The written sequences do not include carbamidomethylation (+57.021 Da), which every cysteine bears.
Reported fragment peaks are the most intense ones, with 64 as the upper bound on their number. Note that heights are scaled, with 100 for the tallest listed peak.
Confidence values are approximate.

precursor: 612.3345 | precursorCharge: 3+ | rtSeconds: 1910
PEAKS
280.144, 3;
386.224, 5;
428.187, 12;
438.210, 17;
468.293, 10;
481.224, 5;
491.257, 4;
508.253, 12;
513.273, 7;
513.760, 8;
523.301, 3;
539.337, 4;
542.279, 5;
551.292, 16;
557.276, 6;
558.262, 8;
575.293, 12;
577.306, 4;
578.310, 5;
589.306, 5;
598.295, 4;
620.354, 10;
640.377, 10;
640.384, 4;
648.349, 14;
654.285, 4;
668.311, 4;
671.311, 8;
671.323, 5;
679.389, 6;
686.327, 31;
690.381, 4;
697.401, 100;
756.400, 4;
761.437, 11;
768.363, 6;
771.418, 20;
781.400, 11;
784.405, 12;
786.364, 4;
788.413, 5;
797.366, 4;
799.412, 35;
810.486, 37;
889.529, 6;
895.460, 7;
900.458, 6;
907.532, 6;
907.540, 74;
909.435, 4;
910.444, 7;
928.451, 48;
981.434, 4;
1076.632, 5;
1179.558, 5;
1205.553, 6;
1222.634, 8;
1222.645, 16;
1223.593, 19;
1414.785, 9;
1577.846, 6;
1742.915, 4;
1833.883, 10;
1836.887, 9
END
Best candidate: GSIYHQLEPLGTAHAIK [99%]
Modified residues: none | Elemental formula: C83H131N23O24 | Precursor error: +4.3 ppm | Share of listed intensity explained: 51% | Bonds covered: 11 of 16 | From protein: Nucleotidyltransferase (D1632_04440, A0A3M7LEE5) | Residues: 78-94 | Organism: Chryseobacterium nematophagum | Observed mass: 1833.982 Da | Residues whose order the peaks leave open: G1-I3, H14-K17
Fragment ions:
468.293 → y4
539.337 → y5
640.377 → y6
697.401 → y7
810.486 → y8
907.532 → y9
1414.785 → y13
1577.846 → y14
558.262 → b5
686.327 → b6
799.412 → b7
928.451 → b8
679.389 → y7-H2O
889.529 → y9-H2O
668.311 → b6-H2O
781.400 → b7-H2O
910.444 → b8-H2O
589.306 → b11-H2O 2+
771.418 → a7
900.458 → a8
508.253 → int(HQLE)
577.306 → int(PLGTAH)

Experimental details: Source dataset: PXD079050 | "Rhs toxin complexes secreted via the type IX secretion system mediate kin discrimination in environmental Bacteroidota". Organism: Chryseobacterium nematophagum. Recorded for this sample: material: culture supernatant (secreted proteins); genotype: wild type; time: overnight culture; extract: TCA precipitation. Proteolytic enzyme: trypsin. The measurements were made on timsTOF HT.